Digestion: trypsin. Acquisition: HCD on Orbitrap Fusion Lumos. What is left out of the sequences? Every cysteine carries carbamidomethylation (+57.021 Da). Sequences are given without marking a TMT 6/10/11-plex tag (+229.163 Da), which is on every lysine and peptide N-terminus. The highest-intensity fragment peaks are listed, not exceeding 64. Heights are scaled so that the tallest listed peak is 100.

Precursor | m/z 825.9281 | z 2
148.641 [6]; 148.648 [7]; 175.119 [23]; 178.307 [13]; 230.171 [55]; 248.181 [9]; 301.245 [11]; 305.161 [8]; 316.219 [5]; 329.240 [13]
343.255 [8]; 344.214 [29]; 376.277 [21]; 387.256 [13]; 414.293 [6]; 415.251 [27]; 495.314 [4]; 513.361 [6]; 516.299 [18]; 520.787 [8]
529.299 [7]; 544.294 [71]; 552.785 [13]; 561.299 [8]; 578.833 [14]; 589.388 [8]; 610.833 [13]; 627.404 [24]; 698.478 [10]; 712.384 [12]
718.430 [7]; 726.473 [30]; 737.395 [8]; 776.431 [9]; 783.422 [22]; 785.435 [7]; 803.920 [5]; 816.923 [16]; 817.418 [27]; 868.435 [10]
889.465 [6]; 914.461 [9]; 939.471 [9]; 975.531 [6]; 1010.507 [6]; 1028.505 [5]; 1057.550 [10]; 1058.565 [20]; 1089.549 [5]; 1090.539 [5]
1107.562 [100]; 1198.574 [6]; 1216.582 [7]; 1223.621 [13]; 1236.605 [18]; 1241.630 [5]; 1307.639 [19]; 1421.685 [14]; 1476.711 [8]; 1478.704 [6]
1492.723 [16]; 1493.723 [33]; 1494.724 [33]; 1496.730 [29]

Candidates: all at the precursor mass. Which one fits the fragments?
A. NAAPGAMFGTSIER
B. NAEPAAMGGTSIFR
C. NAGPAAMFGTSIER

Best fit: B

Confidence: 99%
Fragment assignments: y1+ = 175.119, whole tag = 230.171, y2-NH3+ = 305.161, a1+ = 316.219, b1+ = 344.214, a2+ = 387.256, b2+ = 415.251, a3+ = 516.299, b3+ = 544.294, b5+ = 712.384, y7+ = 737.395, b6+ = 783.422, prec-H2O++ = 816.923, prec-NH3++ = 817.418, y8+ = 868.435, b7+ = 914.461, y9+ = 939.471, y10+ = 1010.507, b9+ = 1028.505, y11-H2O+ = 1089.549, y11-NH3+ = 1090.539, y11+ = 1107.562, b11-H2O+ = 1198.574, b11+ = 1216.582, y12+ = 1236.605, y13+ = 1307.639